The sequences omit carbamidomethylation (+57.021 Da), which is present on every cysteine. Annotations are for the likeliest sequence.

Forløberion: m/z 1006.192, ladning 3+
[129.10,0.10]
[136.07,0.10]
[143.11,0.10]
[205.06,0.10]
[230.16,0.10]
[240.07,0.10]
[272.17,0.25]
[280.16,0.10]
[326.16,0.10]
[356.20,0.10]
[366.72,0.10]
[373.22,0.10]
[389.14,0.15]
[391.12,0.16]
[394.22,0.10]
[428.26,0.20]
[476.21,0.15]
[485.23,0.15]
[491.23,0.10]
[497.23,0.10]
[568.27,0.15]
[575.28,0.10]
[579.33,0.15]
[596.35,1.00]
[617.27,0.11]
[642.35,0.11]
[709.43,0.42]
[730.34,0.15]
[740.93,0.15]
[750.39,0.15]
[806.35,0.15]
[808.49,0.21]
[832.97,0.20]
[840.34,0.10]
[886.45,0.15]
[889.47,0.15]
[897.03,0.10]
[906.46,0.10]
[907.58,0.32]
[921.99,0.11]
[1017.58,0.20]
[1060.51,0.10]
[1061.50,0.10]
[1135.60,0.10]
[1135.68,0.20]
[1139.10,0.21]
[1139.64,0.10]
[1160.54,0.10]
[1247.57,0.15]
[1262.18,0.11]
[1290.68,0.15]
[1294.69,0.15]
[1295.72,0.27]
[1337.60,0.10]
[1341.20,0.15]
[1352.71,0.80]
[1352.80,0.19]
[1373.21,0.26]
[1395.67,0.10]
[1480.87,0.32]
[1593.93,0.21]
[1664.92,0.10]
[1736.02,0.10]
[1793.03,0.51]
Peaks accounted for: 428.26 is y4 | 596.35 is y6 | 709.43 is y7 | 907.58 is y9 | 1135.68 is y11 | 1295.72 is y12 | 1352.71 is y13 | 740.93 is y14^2+ | 1593.93 is y15 | 1664.92 is y16 | 832.97 is y16^2+ | 1736.02 is y17 | 1793.03 is y18 | 897.03 is y18^2+ | 1017.58 is y20^2+ | 272.17 is b3 | 1373.21 is b28^2+ | 579.33 is y6-NH3 | 575.28 is b6-H2O | 136.07 is immonium Y
Sequence: ATVTGYM(+15.99)GADQLGAALKGCEVVVIPAGVPR - secure
Molecular formula: C131H218N36O41S2; Matched intensity: 50%; Precursor neutral mass: 3015.554 Da

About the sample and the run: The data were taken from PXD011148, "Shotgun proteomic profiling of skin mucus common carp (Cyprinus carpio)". The sample analysed here came from Cyprinus carpio. The study examines how common carp skin mucus proteins change after exposure to the ciliate parasite Ichthyophthirius multifiliis. Fish were exposed by cohabitation with naturally infected gourami, and their skin mucus was sampled at 1 and 9 days post-exposure, alongside non-exposed controls (3 fish per group). Sample details: material: skin mucus; treatment: Ichthyophthirius multifiliis exposure by cohabitation; time: 9 days post-exposure; group: exposed 9 days. Proteins were cut into peptides with trypsin. Data acquired on TripleTOF 5600.